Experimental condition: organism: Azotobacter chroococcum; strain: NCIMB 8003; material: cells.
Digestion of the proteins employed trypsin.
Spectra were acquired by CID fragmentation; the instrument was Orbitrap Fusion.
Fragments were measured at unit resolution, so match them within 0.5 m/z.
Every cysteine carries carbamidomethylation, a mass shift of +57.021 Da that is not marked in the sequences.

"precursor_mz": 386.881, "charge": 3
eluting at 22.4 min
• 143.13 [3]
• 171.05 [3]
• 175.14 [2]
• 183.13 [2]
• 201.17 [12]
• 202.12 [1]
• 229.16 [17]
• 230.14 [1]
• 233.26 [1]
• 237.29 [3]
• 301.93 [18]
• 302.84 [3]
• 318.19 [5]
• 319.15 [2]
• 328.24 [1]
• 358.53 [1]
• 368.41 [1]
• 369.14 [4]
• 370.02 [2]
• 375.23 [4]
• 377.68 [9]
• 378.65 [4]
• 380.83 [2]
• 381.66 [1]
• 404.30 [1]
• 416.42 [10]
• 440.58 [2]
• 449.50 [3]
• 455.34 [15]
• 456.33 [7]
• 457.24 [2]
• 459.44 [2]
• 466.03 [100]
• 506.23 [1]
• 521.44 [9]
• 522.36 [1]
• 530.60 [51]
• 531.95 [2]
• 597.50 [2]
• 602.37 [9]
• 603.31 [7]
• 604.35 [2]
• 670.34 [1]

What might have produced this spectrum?
  VEVAVEKNDR (99%)

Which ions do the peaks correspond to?
mz,ion
201.17,a2
229.16,b2
416.42,y7++
466.03,y8++
521.44,y9-H2O++
530.60,y9++

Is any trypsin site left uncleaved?
Missed cleavages: 1; C-terminal to K7.

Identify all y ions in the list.
y7, y8 and y9.

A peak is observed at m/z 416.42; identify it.
The signal at m/z 416.42 is annotated y7++: the last 7 residues (AVEKNDR), charge 2+.